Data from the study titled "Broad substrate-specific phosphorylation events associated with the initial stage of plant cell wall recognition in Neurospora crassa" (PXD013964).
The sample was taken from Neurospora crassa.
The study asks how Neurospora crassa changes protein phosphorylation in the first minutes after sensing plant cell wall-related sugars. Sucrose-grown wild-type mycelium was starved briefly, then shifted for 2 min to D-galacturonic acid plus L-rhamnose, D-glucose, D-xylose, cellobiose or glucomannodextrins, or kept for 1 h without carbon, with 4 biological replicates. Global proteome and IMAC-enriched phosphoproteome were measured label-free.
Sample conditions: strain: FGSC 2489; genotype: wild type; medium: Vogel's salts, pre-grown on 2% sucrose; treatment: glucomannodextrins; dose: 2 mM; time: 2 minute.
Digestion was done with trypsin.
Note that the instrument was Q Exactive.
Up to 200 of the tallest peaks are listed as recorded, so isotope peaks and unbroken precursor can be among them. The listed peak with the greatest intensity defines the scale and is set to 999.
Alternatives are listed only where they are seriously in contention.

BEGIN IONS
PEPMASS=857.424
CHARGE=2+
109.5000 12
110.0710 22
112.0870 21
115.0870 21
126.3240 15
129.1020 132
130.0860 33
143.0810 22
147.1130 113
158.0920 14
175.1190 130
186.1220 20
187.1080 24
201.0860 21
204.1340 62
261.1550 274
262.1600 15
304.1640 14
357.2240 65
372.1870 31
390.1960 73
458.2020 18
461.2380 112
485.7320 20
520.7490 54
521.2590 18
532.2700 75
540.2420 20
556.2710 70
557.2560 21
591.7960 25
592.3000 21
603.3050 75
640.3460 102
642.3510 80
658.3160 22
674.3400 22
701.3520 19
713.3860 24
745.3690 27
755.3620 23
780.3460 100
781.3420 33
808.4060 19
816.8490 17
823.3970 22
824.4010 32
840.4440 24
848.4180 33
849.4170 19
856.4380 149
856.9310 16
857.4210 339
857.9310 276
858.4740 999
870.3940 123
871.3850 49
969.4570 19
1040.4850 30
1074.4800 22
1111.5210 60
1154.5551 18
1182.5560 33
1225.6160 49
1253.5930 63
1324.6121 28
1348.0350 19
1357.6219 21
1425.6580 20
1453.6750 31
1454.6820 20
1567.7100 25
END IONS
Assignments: 147.11 -> y1, 204.13 -> y2, 261.16 -> y3, 390.20 -> y4, 461.24 -> y5, 532.27 -> y6, 603.31 -> y7, 674.34 -> y8, 745.37 -> y9, 1074.48 -> y12, 1357.62 -> y15, 357.22 -> b3, 640.35 -> b6, 755.36 -> b7, 870.39 -> b8, 969.46 -> b9, 1040.49 -> b10, 520.75 -> b10^2, 1111.52 -> b11, 556.27 -> b11^2, 1182.56 -> b12, 591.80 -> b12^2, 1253.59 -> b13, 1453.68 -> b15, 1567.71 -> b17, 129.10 -> y1-18, 130.09 -> y1-17, 186.12 -> y2-18, 187.11 -> y2-17, 372.19 -> y4-18, 1225.62 -> a13, 848.42 -> parent-18^2, 857.42 -> parent^2, 115.09 -> int(AA-28), 143.08 -> int(AA), 201.09 -> int(AE), 112.09 -> Imm-R-17, 262.16 -> y3 M+1, 592.30 -> b12^2 M+1, 1454.68 -> b15 M+1
Interpretation: ISRPADDDVAAAAAEGGK
How sure: secure
Could also be: -
Elemental formula: C70H116N22O28
Theoretical neutral mass: 1712.8329 Da
Share of listed intensity explained: 51%
Backbone bonds with an ion: 13 of 17
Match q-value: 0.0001
Source protein: ATP-dependent RNA helicase mrh4, mitochondrial (drh-15, Q7SBR1)
Protein positions: 515-532
Observed mass: 1712.833 Da
Order taken from the database: I1-R3, P4-D6